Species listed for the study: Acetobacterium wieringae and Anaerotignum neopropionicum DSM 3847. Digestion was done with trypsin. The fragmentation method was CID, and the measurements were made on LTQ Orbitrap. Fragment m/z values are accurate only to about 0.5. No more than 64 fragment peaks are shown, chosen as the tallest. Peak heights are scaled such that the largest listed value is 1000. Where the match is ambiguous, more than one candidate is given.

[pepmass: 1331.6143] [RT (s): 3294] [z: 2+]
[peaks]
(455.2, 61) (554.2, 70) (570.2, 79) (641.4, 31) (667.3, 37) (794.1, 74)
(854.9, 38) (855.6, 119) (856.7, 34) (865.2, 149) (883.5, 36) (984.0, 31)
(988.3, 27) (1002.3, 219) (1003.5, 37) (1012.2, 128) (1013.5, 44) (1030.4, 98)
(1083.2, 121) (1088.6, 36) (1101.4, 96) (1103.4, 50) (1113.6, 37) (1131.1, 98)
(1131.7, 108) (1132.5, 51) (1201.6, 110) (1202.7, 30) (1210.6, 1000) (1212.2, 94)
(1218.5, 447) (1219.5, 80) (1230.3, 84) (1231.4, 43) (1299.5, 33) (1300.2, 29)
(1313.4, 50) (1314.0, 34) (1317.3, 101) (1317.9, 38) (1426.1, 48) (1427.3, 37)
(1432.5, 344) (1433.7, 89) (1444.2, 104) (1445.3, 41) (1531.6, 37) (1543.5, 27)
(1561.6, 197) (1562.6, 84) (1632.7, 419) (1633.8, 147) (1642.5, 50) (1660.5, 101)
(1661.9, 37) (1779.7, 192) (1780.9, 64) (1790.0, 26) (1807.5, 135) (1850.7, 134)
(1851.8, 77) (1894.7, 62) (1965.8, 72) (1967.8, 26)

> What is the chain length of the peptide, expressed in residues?
The peptide is 23 residues long.

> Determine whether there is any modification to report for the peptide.
No.

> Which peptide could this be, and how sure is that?
1. ELPELDDAFAEDVSEFSTLDEYK (90%)

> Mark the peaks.
m/z 667.3: y5
m/z 794.1: b7-H2O
m/z 855.6: y7 or a8
m/z 865.2: b8-H2O
m/z 883.5: b8
m/z 1002.3: y8
m/z 1012.2: b9-H2O
m/z 1030.4: b9
m/z 1083.2: b10-H2O
m/z 1101.4: b10
m/z 1131.7: y9
m/z 1132.5: y9 iso1
m/z 1210.6: y21^2
m/z 1218.5: y10
m/z 1219.5: y10 iso1
m/z 1230.3: b11
m/z 1231.4: b11 iso1
m/z 1299.5: y11-H2O
m/z 1317.3: y11
m/z 1432.5: y12
m/z 1433.7: y12 iso1
m/z 1531.6: b14
m/z 1543.5: y13-H2O
m/z 1561.6: y13
m/z 1562.6: y13 iso1
m/z 1632.7: y14
m/z 1633.8: y14 iso1
m/z 1642.5: b15-H2O
m/z 1660.5: b15
m/z 1779.7: y15
m/z 1780.9: y15 iso1
m/z 1807.5: b16
m/z 1850.7: y16
m/z 1851.8: y16 iso1
m/z 1894.7: b17
m/z 1965.8: y17
m/z 1967.8: a18